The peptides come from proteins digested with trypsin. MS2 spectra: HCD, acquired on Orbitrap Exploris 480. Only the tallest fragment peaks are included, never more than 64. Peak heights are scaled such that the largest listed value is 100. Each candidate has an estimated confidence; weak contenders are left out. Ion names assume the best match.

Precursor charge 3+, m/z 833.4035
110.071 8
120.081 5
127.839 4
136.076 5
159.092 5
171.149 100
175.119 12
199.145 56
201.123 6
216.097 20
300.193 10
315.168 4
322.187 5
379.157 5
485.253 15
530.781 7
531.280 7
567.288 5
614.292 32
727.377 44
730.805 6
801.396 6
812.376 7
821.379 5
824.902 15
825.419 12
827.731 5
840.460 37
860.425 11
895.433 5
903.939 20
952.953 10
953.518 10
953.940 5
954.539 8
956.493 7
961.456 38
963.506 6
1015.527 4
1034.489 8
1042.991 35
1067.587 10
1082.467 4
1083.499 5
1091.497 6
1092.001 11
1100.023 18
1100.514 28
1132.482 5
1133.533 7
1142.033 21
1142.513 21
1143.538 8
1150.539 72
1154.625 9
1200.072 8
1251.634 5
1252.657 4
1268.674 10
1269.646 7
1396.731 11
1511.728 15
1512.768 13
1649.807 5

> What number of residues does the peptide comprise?
Residue count: 21.

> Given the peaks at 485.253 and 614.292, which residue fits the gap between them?
A gap of 129.039 fits glutamate (E), residue mass 129.043.

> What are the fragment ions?
175.119,y1
322.187,y2
485.253,y3
614.292,y4
727.377,y5
840.460,y6
1067.587,y8
1154.625,y9
1268.674,y10
1396.731,y11
1511.728,y12
824.902,y13 2+
860.425,y14 2+
903.939,y15 2+
961.456,y16 2+
1042.991,y17 2+
1100.023,y18 2+
1150.539,y19 2+
1200.072,y20 2+
199.145,b2
300.193,b3
1251.634,y10-NH3
895.433,y15-NH3 2+
952.953,y16-NH3 2+
1034.489,y17-NH3 2+
1091.497,y18-NH3 2+
1142.033,y19-NH3 2+
171.149,a2
827.731,precursor-NH3 3+
201.123,internal VT
216.097,internal TN
315.168,internal VTN
110.071,imm. H
120.081,imm. F
136.076,imm. Y
1092.001,y18-NH3 2+ isotope

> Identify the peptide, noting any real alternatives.
- VVTNYN(+0.98)SAHDQNSNLLIEYFR - almost certain

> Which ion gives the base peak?
The signal at m/z 171.149 corresponds to a2, namely the first 2 residues (VV), charge 1+, minus CO.

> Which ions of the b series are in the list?
b2 and b3.